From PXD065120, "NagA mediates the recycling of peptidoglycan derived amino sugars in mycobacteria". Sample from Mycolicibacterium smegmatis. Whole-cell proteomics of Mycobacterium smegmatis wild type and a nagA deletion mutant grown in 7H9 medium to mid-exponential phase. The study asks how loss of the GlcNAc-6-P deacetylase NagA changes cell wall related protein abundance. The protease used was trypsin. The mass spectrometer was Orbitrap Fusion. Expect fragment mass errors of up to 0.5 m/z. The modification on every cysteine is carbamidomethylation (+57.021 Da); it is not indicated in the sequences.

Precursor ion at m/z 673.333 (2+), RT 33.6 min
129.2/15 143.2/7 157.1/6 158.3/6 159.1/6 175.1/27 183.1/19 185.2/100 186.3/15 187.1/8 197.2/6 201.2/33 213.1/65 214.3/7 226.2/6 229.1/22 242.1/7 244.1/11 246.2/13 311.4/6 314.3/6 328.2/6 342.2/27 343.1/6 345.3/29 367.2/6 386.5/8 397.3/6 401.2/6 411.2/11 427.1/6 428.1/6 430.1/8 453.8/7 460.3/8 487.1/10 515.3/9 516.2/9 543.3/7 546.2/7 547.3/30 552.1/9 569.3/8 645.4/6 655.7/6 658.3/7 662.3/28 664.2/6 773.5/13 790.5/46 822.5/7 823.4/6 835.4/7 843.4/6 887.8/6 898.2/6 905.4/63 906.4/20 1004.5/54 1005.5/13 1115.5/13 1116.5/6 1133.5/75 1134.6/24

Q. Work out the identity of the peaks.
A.
mz,ion
175.1,y1 +R
246.2,y2 +A
345.3,y3 +V
460.3,y4 +D
547.3,y5 +S
662.3,y6 +D
790.5,y7 +Q
905.4,y8 +D
1004.5,y9 +V
1133.5,y10 +E
213.1,b2 +LV
342.2,b3 +E
157.1,y1-H2O
229.1,y2-NH3
328.2,y3-NH3
645.4,y6-NH3
773.5,y7-NH3
1115.5,y10-H2O
185.2,a2
314.3,a3
906.4,y8 M+1
1005.5,y9 M+1
1134.6,y10 M+1

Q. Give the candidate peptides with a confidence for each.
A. LVEVDQDSDVAR
How sure: near certain, 99%

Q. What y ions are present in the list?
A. y1, y2, y3, y4, y5, y6, y7, y8, y9 and y10.

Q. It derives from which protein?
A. Transcriptional regulatory protein PadR (MSMEG_0469, A0QPP3), residues 144 to 155.

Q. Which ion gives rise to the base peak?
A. Ion: a2. m/z: 185.2. Corresponds to the first 2 residues (LV), charge 1+, minus CO.